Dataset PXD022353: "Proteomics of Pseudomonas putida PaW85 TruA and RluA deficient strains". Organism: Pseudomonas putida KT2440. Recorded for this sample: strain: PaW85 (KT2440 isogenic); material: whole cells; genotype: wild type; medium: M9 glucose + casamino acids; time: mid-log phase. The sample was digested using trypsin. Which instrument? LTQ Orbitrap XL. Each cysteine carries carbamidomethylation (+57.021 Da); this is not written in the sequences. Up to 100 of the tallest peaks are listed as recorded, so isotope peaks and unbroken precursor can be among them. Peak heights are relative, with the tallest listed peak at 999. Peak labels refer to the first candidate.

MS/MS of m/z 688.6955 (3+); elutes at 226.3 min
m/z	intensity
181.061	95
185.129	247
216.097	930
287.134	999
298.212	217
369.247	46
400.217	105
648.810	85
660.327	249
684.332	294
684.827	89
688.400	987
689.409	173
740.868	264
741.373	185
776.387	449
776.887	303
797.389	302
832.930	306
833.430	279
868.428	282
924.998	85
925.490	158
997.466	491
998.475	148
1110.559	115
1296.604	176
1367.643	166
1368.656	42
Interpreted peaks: [(660.327, "y6"), (797.389, "y7"), (868.428, "y8"), (997.466, "y9"), (1110.559, "y10"), (1296.604, "y12"), (648.810, "y12²⁺"), (1367.643, "y13"), (684.332, "y13²⁺"), (740.868, "y14²⁺"), (776.387, "y15²⁺"), (832.930, "y16²⁺"), (924.998, "y18²⁺"), (216.097, "b2"), (287.134, "b3"), (400.217, "b4"), (185.129, "int(AL)"), (298.212, "int(ALL)"), (369.247, "int(ALLA)"), (684.827, "y13²⁺+i"), (741.373, "y14²⁺+i"), (776.887, "y15²⁺+i"), (833.430, "y16²⁺+i"), (998.475, "y9+i"), (1368.656, "y13+i")]
Proposed peptides:
1. SQALLALADAIEAHGDELAR (almost certain)
Mods: none
Monoisotopic mass: 2063.0647 Da
Precursor error: -0.0 ppm
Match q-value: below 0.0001